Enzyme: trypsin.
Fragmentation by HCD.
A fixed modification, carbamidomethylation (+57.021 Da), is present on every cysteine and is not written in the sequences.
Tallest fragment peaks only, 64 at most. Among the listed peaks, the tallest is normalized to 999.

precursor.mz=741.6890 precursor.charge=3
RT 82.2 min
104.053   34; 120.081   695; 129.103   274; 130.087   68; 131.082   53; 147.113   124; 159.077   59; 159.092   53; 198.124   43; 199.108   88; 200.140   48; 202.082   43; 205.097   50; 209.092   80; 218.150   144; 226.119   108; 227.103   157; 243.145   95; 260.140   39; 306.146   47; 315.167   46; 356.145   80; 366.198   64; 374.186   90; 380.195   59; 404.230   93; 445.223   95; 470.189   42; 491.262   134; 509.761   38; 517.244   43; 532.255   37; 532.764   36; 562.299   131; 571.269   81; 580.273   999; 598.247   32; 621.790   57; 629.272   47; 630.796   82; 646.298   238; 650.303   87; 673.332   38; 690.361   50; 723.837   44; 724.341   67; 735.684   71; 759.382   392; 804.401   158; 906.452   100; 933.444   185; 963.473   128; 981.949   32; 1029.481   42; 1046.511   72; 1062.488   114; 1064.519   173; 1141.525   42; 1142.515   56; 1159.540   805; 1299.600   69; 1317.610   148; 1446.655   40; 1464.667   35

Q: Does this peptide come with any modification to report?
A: Negative.

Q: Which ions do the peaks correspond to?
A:
147.113,y1 +K
218.150,y2 +A
404.230,y3 +W
491.262,y4 +S
562.299,y5 +A
690.361,y6 +Q
804.401,y7 +N
933.444,y8 +E
1062.488,y9 +E
1159.540,y10 +P
580.273,y10(2+)
630.796,y11(2+) +T
1317.610,y12 +G
1464.667,y13 +F
243.145,b2 +NK
374.186,b3 +M
445.223,b4 +A
532.255,b5 +S
646.298,b6 +N
759.382,b7 +I
380.195,b7(2+)
906.452,b8 +F
963.473,b9 +G
1064.519,b10 +T
532.764,b10(2+)
129.103,y1-H2O
130.087,y1-NH3
200.140,y2-H2O
673.332,y6-NH3
1141.525,y10-H2O
1142.515,y10-NH3
571.269,y10-H2O(2+)
621.790,y11-H2O(2+)
1299.600,y12-H2O
650.303,y12-H2O(2+)
1446.655,y13-H2O
723.837,y13-H2O(2+)
981.949,y18-H2O(2+)
226.119,b2-NH3
629.272,b6-NH3
1046.511,b10-H2O
735.684,prec-H2O(3+)
131.082,int AS-CO
159.077,int AS
199.108,int TP
202.082,int SN
205.097,int FG
209.092,int PE-H2O
227.103,int PE
306.146,int FGT
315.167,int SNI
356.145,int PEE
470.189,int PEEN
598.247,int PEENQ
104.053,imm(M)
120.081,imm(F)
159.092,imm(W)
724.341,y13-H2O(2+)+i

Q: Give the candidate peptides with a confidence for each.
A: NKMASNIFGTPEENQASWAK (very high, 99%)

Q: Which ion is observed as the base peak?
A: m/z 580.273, ion y10(2+), the last 10 residues (PEENQASWAK), charge 2+.

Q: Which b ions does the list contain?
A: b2, b3, b4, b5, b6, b7, b8, b9 and b10.

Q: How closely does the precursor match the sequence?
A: By calculation the m/z is 741.6881, which means an error of +1.1 ppm.

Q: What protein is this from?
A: Jupiter microtubule associated homolog 1 (JPT1, Q9UK76), residues 45 to 64.